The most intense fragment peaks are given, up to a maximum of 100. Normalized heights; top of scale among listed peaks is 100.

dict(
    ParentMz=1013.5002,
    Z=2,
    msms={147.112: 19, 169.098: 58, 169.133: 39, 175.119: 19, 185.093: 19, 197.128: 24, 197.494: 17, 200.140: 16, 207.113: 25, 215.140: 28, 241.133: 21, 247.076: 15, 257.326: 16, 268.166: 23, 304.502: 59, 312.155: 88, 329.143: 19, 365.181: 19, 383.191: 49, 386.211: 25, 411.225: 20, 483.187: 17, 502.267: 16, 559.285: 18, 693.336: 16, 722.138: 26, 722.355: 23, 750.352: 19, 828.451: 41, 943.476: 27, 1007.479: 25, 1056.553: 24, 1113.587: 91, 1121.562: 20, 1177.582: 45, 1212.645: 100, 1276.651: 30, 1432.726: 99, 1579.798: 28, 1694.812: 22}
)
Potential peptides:
1. APVDFGYVGIDSILEQM(+15.99)R, probability 0.90
Modified residues: oxidation on M17
Chemical formula: C90H140N22O29S
Monoisotopic mass: 2024.9877 Da
Share of listed intensity explained: 44%
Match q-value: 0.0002
Organism: Homo sapiens
Precursor neutral mass: 2024.986 Da
Peak labels: 1113.587: y10-CH4SO; 312.155: internal PVD; 169.098: b2; 383.191: b4; 1177.582: y10; 828.451: y7-CH4SO; 1276.651: y11; 386.211: y3-CH4SO; 1007.479: y8; 268.166: b3; 722.355: a7; 365.181: b4-H2O; 750.352: b7; 175.119: y1; 483.187: internal DFGY

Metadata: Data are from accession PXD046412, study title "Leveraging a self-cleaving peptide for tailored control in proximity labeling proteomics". The sample originates from Homo sapiens. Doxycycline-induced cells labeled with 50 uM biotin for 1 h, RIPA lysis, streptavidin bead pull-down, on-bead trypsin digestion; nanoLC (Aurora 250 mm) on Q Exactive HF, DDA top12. Recorded for this sample: material: cells; extract: streptavidin pull-down of biotinylated proteins. The enzyme used for digestion was trypsin. Recorded on Q Exactive HF. Multiply charged fragments may be listed at their singly charged m/z, since the data were charge-deconvoluted.